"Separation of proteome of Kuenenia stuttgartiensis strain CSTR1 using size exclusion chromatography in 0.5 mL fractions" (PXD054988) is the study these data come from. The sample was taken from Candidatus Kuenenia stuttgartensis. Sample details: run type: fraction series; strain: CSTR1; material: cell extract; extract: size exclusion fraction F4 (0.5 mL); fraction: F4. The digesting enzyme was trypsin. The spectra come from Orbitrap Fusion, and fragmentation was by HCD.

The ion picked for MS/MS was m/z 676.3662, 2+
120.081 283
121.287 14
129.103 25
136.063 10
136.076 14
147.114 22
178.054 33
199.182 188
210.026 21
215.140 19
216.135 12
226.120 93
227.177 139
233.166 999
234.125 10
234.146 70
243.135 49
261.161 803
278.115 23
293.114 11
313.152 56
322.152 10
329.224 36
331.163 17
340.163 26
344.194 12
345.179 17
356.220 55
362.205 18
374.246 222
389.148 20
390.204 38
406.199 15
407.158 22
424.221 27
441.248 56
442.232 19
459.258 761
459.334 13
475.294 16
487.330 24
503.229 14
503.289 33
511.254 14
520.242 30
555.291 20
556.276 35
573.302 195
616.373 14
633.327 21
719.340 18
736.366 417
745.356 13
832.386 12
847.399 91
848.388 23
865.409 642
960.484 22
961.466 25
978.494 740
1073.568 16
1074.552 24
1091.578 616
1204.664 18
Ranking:
#1 FIILEYNPQSK, probability 99%
Modifications: none; Formula: C64H98N14O18; Calculated monoisotopic mass: 1350.7184 Da; Matched intensity: 96%; Bonds covered: 10 of 10; Protein's organism: Kuenenia stuttgartiensis; Precursor neutral mass: 1350.718 Da; Residues whose order the peaks leave open: none
Annotated peaks:
y1 147.114
y2 234.146
y3 362.205
y4 459.258
y5 573.302
y6 736.366
y7 865.409
y8 978.494
y9 1091.578
y10 1204.664
b2 261.161
b3 374.246
b4 487.330
b5 616.373
y1-H2O 129.103
y2-H2O 216.135
y3-H2O 344.194
y3-NH3 345.179
y4-H2O 441.248
y4-NH3 442.232
y5-H2O 555.291
y5-NH3 556.276
y6-NH3 719.340
y7-H2O 847.399
y7-NH3 848.388
y8-H2O 960.484
y8-NH3 961.466
y9-H2O 1073.568
y9-NH3 1074.552
a2 233.166
a4 459.334
int II-CO 199.182
int LE-CO 215.140
int PQ 226.120
int II 227.177
int LE 243.135
int YN 278.115
int EY 293.114
int PQS 313.152
int NPQ 340.163
int ILE 356.220
int EYN-H2O 389.148
int LEY 406.199
int EYN 407.158
int YNPQ 503.229
int LEYN 520.242
imm. F 120.081
imm. Y 136.076